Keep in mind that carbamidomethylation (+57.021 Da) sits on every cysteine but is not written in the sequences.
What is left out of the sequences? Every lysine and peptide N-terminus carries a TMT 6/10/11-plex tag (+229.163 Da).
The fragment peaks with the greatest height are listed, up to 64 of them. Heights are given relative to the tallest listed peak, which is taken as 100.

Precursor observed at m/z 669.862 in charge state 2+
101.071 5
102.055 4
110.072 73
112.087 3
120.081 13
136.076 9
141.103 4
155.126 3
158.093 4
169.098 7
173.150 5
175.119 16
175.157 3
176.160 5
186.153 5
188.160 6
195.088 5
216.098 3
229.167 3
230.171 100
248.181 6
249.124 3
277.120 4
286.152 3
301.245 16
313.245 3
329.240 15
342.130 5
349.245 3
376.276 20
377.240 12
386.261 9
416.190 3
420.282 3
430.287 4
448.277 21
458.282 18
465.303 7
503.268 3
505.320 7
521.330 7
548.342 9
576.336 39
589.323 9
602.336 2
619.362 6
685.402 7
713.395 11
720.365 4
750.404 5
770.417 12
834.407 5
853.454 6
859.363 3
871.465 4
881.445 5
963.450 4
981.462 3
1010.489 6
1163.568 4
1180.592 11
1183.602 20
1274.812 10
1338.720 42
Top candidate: VEMMNEK (0.99)
Modified residues: only the fixed ones | Chemical formula: C51[13C]8H101N11[15N]2O17S2 | Monoisotopic mass: 1337.7089 Da | Matched intensity: 41% | Bonds covered: 6 of 6 | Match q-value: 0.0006 | From protein: Cytoplasmic 60S subunit biogenesis factor ZNF622 (ZNF622, Q969S3) | Residues: 106-112 | Stretches of unproven order: none
Peak labels:
101.071 5 ?
102.055 4 immonium E
110.072 73 ?
112.087 3 ?
120.081 13 ?
136.076 9 ?
141.103 4 ?
155.126 3 ?
158.093 4 ?
169.098 7 ?
173.150 5 ?
175.119 16 ?
175.157 3 ?
176.160 5 ?
186.153 5 ?
188.160 6 ?
195.088 5 ?
216.098 3 ?
229.167 3 ?
230.171 100 cleaved tag
248.181 6 ?
249.124 3 ?
277.120 4 ?
286.152 3 ?
301.245 16 a1
313.245 3 ?
329.240 15 b1
342.130 5 ?
349.245 3 ?
376.276 20 y1
377.240 12 ?
386.261 9 ?
416.190 3 ?
420.282 3 ?
430.287 4 a2
448.277 21 ?
458.282 18 b2
465.303 7 ?
503.268 3 ?
505.320 7 y2
521.330 7 ?
548.342 9 ?
576.336 39 ?
589.323 9 b3
602.336 2 y3-NH3
619.362 6 y3
685.402 7 ?
713.395 11 ?
720.365 4 b4
750.404 5 y4
770.417 12 ?
834.407 5 b5
853.454 6 ?
859.363 3 ?
871.465 4 ?
881.445 5 y5
963.450 4 b6
981.462 3 ?
1010.489 6 y6
1163.568 4 ?
1180.592 11 ?
1183.602 20 ?
1274.812 10 ?
1338.720 42 parent

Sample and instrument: Species: Homo sapiens. Sample details: strain: iPSC line with NKX2-1 GFP and SFTPC tdTomato reporters; material: iPSC-derived alveolar epithelial type 2 cells; genotype: doxycycline-inducible KRAS G12D in AAVS1; extract: whole proteome; tmt mix: doxycycline vs vehicle. Proteins were digested with trypsin. Note that the instrument was Q Exactive HF-X. Multiply charged fragments may be listed at their singly charged m/z, since the data were charge-deconvoluted.